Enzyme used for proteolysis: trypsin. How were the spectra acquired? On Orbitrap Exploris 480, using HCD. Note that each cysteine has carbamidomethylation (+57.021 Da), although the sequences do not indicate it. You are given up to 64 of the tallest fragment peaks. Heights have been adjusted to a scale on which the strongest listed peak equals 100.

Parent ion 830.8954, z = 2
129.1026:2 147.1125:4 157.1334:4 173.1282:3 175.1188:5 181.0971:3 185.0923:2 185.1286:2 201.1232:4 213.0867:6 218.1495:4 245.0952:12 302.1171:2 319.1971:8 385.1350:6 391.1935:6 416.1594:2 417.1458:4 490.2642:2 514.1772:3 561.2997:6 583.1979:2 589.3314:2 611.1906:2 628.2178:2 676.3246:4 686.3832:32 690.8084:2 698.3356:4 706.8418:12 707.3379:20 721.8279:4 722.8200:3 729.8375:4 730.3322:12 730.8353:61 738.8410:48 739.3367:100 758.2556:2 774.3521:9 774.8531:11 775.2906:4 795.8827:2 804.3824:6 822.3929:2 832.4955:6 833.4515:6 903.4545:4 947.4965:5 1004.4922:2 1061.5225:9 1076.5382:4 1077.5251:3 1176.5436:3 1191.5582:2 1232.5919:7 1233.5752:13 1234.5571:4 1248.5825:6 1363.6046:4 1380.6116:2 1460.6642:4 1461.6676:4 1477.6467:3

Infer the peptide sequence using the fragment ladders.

The precursor m/z of 830.8954 at charge 2+ translates to a neutral mass of 1659.776 Da.

y series, C-terminal end first, starting from the mass of water plus a proton (19.018):
y1 147.1125: +128.0947 = K
y2 218.1495: +71.0370 = A
y3 319.1971: +101.0476 = T
y ion 589.3314: +270.1343 = a gap that may be N + R (this step gives no order)
y ion 686.3832: +97.0518 = P
y ion 833.4515: +147.0683 = F
y ion 947.4965: +114.0450 = N
y ion 1076.5382: +129.0417 = E
y ion 1191.5582: +115.0200 = D
y ion 1248.5825: +57.0243 = G
y ion 1363.6046: +115.0221 = D
y ion 1460.6642: +97.0596 = P
Remainder from the last y ion to MH+: 200.12 = a gap that may be L/I + S, or T + V (this step gives no order)

What the steps support is <gap 200.12>PDGDENFP<gap 270.1343>TAK; they leave the rest open.

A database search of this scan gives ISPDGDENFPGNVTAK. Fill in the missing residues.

200.12 Da is IS, whose residues add up to 200.116.
270.1343 Da is GNV, whose residues add up to 270.133.
Its calculated mass is 1659.774 Da, and the precursor gives 1659.776.

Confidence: 99%
Peak labels:
ion	m/z
y1-H2O	129.1026
y1	147.1125
a2	173.1282
b2	201.1232
y2	218.1495
y3	319.1971
int PDGD	385.1350
int PDGDE	514.1772
y6	589.3314
int PDGDEN	628.2178
y7	686.3832
y14-H2O²⁺	721.8279
y14²⁺	730.8353
y15²⁺	774.3521
y15²⁺ M+1	774.8531
y8	833.4515
y9	947.4965
y10	1076.5382
y11	1191.5582
y12	1248.5825
y13	1363.6046
y14	1460.6642
y14 M+1	1461.6676
Likely also present: ALPM(ox)GNGTVQDAVTDR, charge 2, m/z 830.90; its peaks: y1 175.1188, b2 185.1286, y3 391.1935, y4 490.2642, y5 561.2997, y6 676.3246, y7 804.3824, y8 903.4545, y10 1061.5225, y12 1232.5919